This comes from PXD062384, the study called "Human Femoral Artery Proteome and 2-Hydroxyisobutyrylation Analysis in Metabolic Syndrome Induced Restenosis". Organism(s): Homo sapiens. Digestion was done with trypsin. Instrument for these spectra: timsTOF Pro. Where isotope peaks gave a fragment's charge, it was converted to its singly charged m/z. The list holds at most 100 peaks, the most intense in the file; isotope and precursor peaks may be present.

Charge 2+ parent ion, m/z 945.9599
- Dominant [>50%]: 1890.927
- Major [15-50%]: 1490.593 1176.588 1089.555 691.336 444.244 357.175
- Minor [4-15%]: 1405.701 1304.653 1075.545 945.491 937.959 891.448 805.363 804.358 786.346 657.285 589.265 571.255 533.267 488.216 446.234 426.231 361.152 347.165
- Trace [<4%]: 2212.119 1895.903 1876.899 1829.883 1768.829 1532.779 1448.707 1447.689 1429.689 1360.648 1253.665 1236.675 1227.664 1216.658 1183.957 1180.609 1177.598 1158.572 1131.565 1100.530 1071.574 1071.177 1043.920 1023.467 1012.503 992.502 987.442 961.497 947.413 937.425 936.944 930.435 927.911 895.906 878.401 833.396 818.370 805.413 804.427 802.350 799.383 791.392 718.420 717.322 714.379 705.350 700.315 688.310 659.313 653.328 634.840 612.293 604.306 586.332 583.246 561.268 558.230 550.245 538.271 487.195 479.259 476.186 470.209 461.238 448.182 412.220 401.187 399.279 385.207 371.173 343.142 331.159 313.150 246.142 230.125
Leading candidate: SDKLPEEMGLLQGSSGDK, good, 90%
Mods: none
Formula: C78H131N21O31S
Monoisotopic mass: 1889.9041 Da
Precursor error: +0.6 ppm
Matched intensity: 13%
Backbone bonds with an ion: 7 of 17
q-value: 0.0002
Source protein: Cell surface glycoprotein MUC18 (MCAM, P43121)
Location: 614-631
Taxon: Homo sapiens
Precursor neutral mass: 1889.905 Da
Residues the ladder does not order: S1-K3, P5-E7, L11-Q12, G13-K18
Annotated peaks: 313.15 is b3-H2O; 331.16 is b3; 426.23 is b4-H2O; 444.24 is b4; 550.25 is y6; 691.34 is b13-NH3++; 791.39 is y8; 799.38 is b7; 930.44 is b8; 936.94 is prec-H2O++; 961.50 is y10; 987.44 is b9; 1100.53 is b10; 1429.69 is y14-H2O; 1447.69 is y14